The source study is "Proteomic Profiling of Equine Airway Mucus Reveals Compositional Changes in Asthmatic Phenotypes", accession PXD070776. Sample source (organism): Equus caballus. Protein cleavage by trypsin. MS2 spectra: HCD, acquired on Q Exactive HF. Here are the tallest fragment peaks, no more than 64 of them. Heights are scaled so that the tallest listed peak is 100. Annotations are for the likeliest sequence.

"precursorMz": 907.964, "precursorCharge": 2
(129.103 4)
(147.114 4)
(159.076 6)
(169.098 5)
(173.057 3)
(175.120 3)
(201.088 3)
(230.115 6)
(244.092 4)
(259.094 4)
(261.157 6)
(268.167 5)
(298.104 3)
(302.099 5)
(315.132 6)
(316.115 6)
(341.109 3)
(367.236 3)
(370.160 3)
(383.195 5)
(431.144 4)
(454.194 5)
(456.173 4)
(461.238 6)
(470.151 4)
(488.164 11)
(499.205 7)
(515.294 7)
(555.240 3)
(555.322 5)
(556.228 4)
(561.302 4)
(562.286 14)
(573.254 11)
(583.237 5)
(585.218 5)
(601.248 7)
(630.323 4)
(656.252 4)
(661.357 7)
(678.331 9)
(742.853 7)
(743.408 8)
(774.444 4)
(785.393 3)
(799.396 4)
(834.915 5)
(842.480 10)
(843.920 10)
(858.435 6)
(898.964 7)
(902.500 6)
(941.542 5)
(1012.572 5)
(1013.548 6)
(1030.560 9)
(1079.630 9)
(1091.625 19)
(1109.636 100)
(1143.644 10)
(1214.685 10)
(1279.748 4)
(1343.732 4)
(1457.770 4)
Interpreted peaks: [(129.103, "y1-18"), (147.114, "y1"), (159.076, "b2"), (230.115, "b3"), (261.157, "y2"), (456.173, "b5-17"), (515.294, "y9(2+)"), (561.302, "y5"), (585.218, "b6-17"), (656.252, "b7-17"), (898.964, "precursor-18(2+)")]
Best hit: SAAENEALQQLVTAQNK
How sure: 0.90
Formula: C75H127N23O29; Calculated monoisotopic mass: 1813.9170 Da; Cleavages seen: 6 of 16; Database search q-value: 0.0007; Source protein: Surfactant protein D (SFTPD, A0A9L0SW71); Protein positions: 293-309; Residues the ladder does not order: S1-A2, E4-L8, Q9-V12, T13-Q15